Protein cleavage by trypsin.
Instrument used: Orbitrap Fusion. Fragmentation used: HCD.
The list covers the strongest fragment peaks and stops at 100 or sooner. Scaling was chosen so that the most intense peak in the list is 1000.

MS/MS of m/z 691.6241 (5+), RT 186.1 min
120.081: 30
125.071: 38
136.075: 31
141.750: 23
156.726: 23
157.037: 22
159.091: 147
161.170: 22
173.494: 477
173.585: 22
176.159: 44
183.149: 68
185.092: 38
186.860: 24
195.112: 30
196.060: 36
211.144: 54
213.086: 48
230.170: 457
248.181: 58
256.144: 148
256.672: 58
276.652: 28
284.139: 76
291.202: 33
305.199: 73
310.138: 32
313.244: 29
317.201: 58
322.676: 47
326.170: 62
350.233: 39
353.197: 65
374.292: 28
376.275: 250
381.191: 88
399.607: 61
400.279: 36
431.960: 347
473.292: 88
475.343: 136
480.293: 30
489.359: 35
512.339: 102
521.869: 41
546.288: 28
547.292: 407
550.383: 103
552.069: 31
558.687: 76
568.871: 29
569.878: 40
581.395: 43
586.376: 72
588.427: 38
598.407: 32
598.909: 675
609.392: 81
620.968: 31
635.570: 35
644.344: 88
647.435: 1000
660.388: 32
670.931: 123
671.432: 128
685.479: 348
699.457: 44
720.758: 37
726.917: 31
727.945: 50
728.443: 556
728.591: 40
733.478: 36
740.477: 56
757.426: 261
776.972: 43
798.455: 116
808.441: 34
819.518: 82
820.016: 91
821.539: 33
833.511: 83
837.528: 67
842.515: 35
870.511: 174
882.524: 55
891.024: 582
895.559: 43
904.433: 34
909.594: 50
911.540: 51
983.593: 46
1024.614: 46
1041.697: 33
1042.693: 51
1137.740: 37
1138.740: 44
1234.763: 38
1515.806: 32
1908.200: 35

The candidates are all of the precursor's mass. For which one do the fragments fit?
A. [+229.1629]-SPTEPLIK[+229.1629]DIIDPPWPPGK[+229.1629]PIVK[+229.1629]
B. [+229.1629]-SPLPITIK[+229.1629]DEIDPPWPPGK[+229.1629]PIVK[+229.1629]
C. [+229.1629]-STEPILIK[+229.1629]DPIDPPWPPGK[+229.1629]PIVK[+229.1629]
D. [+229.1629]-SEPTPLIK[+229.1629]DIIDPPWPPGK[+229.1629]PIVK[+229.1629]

Candidate C. For the b and y ions, the match counts are 18 for A, 17 for B, 24 for C and 18 for D.

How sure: 0.99
Labelled peaks: 376.275 is y1 | 475.343 is y2 | 588.427 is y3 | 685.479 is y4 | 521.869 is y5 2+ | 550.383 is y6 2+ | 598.909 is y7 2+ | 399.607 is y7 3+ | 647.435 is y8 2+ | 431.960 is y8 3+ | 740.477 is y9 2+ | 837.528 is y11 2+ | 558.687 is y11 3+ | 317.201 is b1 | 547.292 is b3 | 644.344 is b4 | 757.426 is b5 | 870.511 is b6 | 983.593 is b7 | 670.931 is b8 2+ | 728.443 is b9 2+ | 776.972 is b10 2+ | 833.511 is b11 2+ | 891.024 is b12 2+ | 842.515 is a6 | 183.149 is PI-CO internal | 185.092 is DP-CO internal | 195.112 is PP internal | 211.144 is PI internal | 213.086 is DP internal | 256.144 is PW-CO internal | 284.139 is PW internal | 310.138 is DPP internal | 326.170 is DPI internal | 381.191 is PPW internal | 473.292 is K[+229.1629]D internal | 512.339 is PGK[+229.1629] internal | 586.376 is IK[+229.1629]D internal | 609.392 is PPGK[+229.1629] internal | 699.457 is LIK[+229.1629]D internal | 821.539 is PGK[+229.1629]PIV internal | 909.594 is PILIK[+229.1629]D internal | 159.091 is imm(W) | 230.170 is cleaved tag | 671.432 is b8 2+ 13C